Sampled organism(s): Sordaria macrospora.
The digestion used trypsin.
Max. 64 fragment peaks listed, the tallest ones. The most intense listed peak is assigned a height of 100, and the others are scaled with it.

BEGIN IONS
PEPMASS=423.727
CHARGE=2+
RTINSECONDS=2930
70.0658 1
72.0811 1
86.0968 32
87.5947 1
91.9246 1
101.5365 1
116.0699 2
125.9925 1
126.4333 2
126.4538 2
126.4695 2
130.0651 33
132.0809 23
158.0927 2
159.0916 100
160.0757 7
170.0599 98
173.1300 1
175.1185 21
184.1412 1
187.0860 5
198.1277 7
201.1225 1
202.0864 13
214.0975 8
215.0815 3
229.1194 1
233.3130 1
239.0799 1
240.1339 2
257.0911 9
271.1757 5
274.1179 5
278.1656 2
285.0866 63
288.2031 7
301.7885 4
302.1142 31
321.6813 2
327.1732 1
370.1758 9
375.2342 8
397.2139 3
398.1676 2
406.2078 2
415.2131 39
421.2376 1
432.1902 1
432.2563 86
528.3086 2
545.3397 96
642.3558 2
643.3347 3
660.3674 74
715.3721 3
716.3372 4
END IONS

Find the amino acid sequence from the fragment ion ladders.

A neutral mass of 845.439 Da follows from the precursor at m/z 423.727 with charge 2+.

Series: y; read from: C-terminus; start: water plus a proton (19.018):
y1 175.1185: +156.1007 = R
y2 288.2031: +113.0846 = L/I
y3 375.2342: +87.0311 = S
y4 432.2563: +57.0221 = G
y5 545.3397: +113.0834 = L/I
y6 660.3674: +115.0277 = D
Subtract the last y ion from the whole peptide (MH+): 186.08 = W

The sequence assigned to this spectrum is WDIGSLR, and its computed mass is 845.440 Da. The steps do not tell L from I, so the letters chosen there are not shown by the ladders.

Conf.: 99%
Peaks accounted for: 86.10 imm(L/I), 158.09 y1-17, 159.09 imm(W), 173.13 int. SL-28, 175.12 y1, 201.12 int. SL, 229.12 int. DI, 271.18 y2-17, 274.12 a2, 288.20 y2, 302.11 b2, 321.68 y6-18^2+, 375.23 y3, 415.21 parent-17^2+, 432.26 y4, 528.31 y5-17, 545.34 y5, 642.36 y6-18, 643.33 y6-17, 660.37 y6